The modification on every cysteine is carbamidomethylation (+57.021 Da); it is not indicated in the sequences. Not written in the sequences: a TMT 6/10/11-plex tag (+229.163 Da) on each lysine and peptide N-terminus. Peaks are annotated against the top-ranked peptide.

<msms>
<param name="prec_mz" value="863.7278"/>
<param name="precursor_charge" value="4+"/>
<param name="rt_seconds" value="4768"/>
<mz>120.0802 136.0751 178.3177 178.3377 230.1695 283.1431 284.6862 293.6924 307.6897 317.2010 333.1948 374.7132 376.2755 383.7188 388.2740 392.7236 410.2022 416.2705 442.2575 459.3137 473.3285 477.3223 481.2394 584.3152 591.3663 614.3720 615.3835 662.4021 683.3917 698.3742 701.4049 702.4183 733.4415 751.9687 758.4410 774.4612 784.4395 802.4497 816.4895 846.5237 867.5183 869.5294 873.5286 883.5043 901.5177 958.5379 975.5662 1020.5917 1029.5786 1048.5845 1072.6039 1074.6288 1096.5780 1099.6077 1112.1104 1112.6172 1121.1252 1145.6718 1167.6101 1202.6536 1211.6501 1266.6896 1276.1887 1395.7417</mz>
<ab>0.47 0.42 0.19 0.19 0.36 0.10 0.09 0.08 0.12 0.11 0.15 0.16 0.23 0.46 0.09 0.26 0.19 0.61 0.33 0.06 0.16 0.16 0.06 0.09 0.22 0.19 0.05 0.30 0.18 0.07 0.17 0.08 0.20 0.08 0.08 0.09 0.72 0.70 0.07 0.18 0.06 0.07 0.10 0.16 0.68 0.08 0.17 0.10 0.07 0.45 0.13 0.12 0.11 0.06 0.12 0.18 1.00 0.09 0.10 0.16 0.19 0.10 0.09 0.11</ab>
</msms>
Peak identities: 376.2755 y1, 477.3223 y2, 591.3663 y3, 662.4021 y4, 733.4415 y5, 846.5237 y6, 975.5662 y7, 1074.6288 y8, 1145.6718 y9, 751.9687 y10²⁺, 816.4895 y11²⁺, 1072.6039 y17²⁺, 1121.1252 y18²⁺, 1202.6536 y19²⁺, 1276.1887 y20²⁺, 317.2010 b1, 416.2705 b2, 614.3720 b4, 701.4049 b5, 802.4497 b6, 901.5177 b7, 1048.5845 b8, 1211.6501 b9, 1395.7417 b11, 459.3137 y2-H2O, 958.5379 y7-NH3, 1112.6172 y18-NH3²⁺, 683.3917 b5-H2O, 784.4395 b6-H2O, 883.5043 b7-H2O, 388.2740 a2, 873.5286 a7, 1020.5917 a8, 120.0802 immonium F, 136.0751 immonium Y, 230.1695 whole tag
Proposed sequence: SVPTSTVFYPSD[Dehydrated]GVATEKAVELAANTK 55%; SVPTSTVFYPSDGVAT[Dehydrated]EKAVELAANTK 20%; SVPTSTVFYPS[Dehydrated]DGVATEKAVELAANTK 10%
Same sequence; the site is what is uncertain.
Protein match: Transketolase (TKT, P29401) | Position in protein: 439-465 | Measured neutral mass: 3450.882 Da

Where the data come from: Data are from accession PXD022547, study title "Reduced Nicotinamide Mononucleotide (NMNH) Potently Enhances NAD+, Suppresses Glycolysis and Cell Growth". The material is from Homo sapiens. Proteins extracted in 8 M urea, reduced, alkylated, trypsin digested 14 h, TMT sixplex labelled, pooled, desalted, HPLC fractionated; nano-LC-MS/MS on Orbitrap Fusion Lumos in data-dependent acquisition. The sample: material: cultured cells. The protease used was trypsin. Instrument: Orbitrap Fusion Lumos, HCD.